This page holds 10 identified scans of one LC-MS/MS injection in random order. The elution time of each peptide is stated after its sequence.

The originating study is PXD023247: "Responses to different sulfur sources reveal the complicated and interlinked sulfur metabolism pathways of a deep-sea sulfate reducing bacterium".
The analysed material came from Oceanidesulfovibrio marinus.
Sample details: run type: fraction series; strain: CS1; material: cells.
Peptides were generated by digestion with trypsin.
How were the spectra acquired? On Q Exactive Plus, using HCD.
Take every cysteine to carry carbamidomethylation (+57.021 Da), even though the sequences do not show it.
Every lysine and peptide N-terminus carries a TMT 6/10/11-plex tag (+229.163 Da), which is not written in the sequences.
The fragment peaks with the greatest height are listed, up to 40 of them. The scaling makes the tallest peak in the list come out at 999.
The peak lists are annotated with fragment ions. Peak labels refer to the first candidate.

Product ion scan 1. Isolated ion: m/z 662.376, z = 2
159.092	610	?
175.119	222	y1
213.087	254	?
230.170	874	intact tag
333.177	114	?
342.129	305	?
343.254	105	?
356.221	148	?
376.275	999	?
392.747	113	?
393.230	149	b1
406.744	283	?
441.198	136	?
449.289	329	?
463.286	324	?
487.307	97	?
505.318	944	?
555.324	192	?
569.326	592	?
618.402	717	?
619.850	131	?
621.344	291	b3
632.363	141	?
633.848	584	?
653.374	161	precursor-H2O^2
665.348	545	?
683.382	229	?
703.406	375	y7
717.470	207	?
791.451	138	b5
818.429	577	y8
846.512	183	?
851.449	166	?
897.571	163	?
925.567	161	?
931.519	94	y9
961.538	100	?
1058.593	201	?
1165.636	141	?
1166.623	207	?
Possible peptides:
1. YLDVALASSR: 0.99
Likely also present: RVPETLPDEVLEK (3+, m/z 661.72): y1 = 376.275, y2 = 505.318, y3 = 618.402, y4 = 717.470, y5 = 846.512, b6 = 925.567, y6 = 961.538, y7 = 1058.593
tR = 37.3 min

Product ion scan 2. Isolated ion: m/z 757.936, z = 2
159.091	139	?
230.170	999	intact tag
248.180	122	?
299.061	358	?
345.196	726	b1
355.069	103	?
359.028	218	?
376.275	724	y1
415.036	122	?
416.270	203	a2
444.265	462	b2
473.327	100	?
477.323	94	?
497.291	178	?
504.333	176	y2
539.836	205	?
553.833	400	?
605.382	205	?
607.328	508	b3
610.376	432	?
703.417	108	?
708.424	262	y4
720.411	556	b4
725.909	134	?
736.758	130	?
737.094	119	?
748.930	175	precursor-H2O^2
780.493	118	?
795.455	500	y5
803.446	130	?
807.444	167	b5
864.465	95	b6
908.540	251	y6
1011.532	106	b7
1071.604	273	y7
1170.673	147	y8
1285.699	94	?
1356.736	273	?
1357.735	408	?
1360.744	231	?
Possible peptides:
1. DVYLSGFQK: 0.99
tR = 39.0 min

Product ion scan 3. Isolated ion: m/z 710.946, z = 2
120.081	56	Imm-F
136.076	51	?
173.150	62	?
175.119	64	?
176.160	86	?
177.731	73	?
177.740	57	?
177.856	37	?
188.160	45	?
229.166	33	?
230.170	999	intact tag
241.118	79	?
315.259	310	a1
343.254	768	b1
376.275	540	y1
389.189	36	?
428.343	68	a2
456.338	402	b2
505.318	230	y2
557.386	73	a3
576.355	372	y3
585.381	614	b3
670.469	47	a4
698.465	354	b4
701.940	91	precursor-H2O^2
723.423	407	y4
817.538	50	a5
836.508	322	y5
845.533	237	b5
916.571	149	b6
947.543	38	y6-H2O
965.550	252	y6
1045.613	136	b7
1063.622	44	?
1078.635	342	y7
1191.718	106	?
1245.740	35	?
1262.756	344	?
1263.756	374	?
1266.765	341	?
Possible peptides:
1. LLELFAEK: 0.99
tR = 56.9 min

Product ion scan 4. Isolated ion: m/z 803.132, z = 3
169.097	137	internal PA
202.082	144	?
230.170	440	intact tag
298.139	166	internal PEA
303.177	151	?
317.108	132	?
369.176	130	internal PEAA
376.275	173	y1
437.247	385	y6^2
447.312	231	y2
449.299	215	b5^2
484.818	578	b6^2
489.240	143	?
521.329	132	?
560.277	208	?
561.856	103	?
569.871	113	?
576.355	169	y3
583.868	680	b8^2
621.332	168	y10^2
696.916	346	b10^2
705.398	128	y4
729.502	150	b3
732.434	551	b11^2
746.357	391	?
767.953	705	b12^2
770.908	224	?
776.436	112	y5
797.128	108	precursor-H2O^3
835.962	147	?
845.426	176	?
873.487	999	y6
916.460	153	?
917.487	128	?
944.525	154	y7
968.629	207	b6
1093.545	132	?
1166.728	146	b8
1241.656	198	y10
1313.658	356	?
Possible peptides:
1. AAKPAAPTPEAAPAEEAK: 0.99
tR = 23.8 min

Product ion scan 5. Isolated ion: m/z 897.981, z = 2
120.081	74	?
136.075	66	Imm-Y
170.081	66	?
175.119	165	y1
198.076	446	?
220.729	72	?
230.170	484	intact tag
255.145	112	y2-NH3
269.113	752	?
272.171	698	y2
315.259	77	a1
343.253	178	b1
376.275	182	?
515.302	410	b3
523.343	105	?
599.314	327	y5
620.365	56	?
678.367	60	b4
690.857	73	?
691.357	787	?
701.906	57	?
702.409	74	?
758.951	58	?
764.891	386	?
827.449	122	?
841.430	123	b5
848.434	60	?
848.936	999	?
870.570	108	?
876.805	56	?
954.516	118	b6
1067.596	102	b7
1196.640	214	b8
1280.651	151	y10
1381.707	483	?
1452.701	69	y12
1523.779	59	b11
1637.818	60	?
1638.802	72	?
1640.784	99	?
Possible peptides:
1. LGDYYLLEPTEPR: 0.99
tR = 46.5 min

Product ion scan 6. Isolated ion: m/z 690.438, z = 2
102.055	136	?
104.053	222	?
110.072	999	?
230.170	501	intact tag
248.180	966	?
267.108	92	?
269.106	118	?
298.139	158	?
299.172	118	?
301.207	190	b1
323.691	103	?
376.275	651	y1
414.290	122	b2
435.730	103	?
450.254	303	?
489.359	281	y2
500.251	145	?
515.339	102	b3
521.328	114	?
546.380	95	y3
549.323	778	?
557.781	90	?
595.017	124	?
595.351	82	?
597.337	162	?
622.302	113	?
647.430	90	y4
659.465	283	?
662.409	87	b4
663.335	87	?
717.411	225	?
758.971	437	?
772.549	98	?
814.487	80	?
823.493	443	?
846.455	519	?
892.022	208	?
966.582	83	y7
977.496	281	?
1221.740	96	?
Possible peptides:
1. ALTFATGIK: 0.99
tR = 43.0 min

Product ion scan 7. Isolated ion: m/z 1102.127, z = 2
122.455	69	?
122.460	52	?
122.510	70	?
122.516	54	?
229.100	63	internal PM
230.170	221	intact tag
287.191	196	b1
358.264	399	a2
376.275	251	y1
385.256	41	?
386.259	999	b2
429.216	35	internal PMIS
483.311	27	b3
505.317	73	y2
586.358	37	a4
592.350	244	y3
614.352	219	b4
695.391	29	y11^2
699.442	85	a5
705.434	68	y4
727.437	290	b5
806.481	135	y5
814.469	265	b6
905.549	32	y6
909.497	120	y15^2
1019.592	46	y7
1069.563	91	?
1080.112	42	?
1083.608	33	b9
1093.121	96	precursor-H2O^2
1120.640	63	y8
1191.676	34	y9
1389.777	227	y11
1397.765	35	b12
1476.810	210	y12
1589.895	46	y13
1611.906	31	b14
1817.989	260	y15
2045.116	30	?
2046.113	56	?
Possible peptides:
1. GVPMISPTATNVTISEK: 0.99
tR = 44.1 min

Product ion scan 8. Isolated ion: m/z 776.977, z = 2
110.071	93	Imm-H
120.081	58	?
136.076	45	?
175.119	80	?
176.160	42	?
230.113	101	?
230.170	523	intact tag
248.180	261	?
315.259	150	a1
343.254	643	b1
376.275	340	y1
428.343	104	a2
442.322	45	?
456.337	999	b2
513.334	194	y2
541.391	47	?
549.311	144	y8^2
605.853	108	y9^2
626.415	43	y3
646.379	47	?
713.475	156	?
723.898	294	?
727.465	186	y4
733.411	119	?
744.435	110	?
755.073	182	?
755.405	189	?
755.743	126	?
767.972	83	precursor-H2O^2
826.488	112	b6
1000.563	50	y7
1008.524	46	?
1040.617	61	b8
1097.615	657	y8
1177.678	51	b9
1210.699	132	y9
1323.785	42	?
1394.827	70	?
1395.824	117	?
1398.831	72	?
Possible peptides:
1. LLPGTDTLHK: 0.99
tR = 34.7 min

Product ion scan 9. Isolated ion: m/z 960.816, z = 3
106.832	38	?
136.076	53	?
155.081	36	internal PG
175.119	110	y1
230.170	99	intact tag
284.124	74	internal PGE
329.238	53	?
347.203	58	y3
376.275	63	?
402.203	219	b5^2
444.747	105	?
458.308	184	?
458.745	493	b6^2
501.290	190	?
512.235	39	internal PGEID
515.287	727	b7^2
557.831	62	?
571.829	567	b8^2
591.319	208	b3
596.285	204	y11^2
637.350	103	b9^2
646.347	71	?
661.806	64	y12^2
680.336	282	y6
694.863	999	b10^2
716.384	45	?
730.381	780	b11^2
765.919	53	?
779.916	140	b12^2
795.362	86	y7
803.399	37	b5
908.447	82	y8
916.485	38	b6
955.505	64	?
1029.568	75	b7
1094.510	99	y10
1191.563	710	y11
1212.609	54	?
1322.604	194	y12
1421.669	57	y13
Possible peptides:
1. HSHPDLILMDAVMPGEIDGFEATR: 0.99
tR = 49.7 min

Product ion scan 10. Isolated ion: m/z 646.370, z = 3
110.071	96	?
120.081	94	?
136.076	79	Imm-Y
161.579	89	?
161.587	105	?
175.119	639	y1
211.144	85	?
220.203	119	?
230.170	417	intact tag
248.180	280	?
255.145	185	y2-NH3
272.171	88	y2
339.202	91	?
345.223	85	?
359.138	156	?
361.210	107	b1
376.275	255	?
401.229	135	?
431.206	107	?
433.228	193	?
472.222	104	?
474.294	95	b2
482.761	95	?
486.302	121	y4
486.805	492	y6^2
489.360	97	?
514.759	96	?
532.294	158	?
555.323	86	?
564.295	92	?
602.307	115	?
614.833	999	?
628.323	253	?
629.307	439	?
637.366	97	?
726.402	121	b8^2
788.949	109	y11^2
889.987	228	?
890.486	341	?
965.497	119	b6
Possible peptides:
1. MIYNVDKETLPR: 0.99
tR = 34.6 min